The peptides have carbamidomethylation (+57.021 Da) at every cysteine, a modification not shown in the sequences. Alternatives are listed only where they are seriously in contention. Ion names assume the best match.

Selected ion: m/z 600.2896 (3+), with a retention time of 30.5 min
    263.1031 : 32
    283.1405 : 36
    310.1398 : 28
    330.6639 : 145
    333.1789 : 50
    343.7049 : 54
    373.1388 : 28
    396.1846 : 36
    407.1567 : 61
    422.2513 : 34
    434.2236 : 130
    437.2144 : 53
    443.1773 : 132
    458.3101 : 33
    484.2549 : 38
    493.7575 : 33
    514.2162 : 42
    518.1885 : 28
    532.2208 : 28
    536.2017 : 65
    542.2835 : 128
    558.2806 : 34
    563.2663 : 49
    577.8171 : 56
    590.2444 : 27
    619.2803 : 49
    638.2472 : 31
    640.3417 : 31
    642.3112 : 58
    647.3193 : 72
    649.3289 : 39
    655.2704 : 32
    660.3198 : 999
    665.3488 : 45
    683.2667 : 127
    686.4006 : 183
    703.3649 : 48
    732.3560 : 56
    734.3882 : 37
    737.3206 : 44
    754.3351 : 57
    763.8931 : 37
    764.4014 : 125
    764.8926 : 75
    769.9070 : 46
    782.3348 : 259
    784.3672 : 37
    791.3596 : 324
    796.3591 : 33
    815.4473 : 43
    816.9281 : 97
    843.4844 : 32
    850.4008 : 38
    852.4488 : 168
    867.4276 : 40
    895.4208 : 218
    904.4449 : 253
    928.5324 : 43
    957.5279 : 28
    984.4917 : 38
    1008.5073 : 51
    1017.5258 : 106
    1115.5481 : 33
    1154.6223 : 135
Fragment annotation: 330.6639 (y6²⁺) | 333.1789 (y3) | 396.1846 (y7²⁺) | 407.1567 (b4) | 434.2236 (y4) | 443.1773 (internal-PETD) | 514.2162 (internal-PETDA) | 518.1885 (b5-H2O) | 536.2017 (b5) | 563.2663 (y5) | 642.3112 (y6-H2O) | 655.2704 (a6) | 660.3198 (y6) | 683.2667 (b6) | 782.3348 (b7) | 791.3596 (y7) | 867.4276 (a8) | 895.4208 (b8) | 904.4449 (y8) | 1008.5073 (b9) | 1017.5258 (y9)
Sequence: YGGEEFVIIMPETDAK
ID confidence: firm
Modifications: none | Chemical formula: C81H123N17O27S | Error: -1.4 ppm | Explained intensity: 58% | Bonds covered: 10 of 15 | Measured neutral mass: 1797.847 Da | Residues the ladder does not order: Y1-E4, D14-K16

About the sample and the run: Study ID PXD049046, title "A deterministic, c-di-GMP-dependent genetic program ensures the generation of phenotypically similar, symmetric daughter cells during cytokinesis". Sample organism: Myxococcus xanthus. Recorded for this sample: material: cells; treatment: biotin 100 µM and cephalexin 35 µg/ml; time: 4 h; medium: 1% CTT liquid medium; extract: streptavidin enrichment of biotinylated proteins, on-bead tryptic digest. The digesting enzyme was trypsin. Instrument: Orbitrap Exploris 480 (fragmentation by HCD).